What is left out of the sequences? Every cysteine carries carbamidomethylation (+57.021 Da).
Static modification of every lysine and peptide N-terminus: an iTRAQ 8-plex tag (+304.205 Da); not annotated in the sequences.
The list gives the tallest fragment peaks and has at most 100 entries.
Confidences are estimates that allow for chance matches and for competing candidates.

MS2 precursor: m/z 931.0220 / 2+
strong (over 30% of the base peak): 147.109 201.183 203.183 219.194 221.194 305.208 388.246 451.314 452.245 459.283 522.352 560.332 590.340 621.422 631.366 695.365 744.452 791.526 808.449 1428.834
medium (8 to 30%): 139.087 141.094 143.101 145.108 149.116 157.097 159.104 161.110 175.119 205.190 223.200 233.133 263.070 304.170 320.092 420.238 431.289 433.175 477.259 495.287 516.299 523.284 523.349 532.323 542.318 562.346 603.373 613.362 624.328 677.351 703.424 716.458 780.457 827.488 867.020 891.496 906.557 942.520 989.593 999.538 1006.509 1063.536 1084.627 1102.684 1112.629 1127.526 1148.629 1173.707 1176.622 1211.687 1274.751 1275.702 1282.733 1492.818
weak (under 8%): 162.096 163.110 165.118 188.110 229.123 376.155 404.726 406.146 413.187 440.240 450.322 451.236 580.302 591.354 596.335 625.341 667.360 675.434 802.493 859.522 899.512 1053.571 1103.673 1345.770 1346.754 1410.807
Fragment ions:
451.31 → y1
522.35 → y2
621.42 → y3
791.53 → y5
906.56 → y6
1053.57 → y7
452.25 → b1
523.28 → b2
624.33 → b3
695.37 → b4
808.45 → b5
1127.53 → b8
989.59 → y7-CH4SO
1173.71 → y9-CH4SO
1274.75 → y10-CH4SO
459.28 → b2-CH4SO
560.33 → b3-CH4SO
631.37 → b4-CH4SO
677.35 → b4-H2O
744.45 → b5-CH4SO
1006.51 → b7-CH4SO
1063.54 → b8-CH4SO
1176.62 → b9-CH4SO
495.29 → a2
596.34 → a3
780.46 → a5
433.18 → int(IM(+15.99)DG)
305.21 → tag ion
Likeliest peptide: M(+15.99)ATAIM(+15.99)DGLVAK
How sure: 99%
Also possible: -
Mods: oxidation on M1 and oxidation on M6 | Formula: C66[13C]14H141N19[15N]2O24S2 | Theoretical neutral mass: 1860.0310 Da | Share of listed intensity explained: 40% | Cleavages seen: 11 of 11 | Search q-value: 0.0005 | Protein: Pyrroline-5-carboxylate reductase (PHATRDRAFT_25379, B7FSS9) | Protein's organism: Phaeodactylum tricornutum | Neutral mass: 1860.029 Da | Residues whose order the peaks leave open: none

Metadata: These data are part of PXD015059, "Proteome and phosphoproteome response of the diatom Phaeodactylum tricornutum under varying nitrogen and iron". The sample originates from Phaeodactylum tricornutum. Conditions of this sample: material: cells. The proteins underwent trypsin digestion. Measurements were performed with LTQ Orbitrap Velos as the instrument.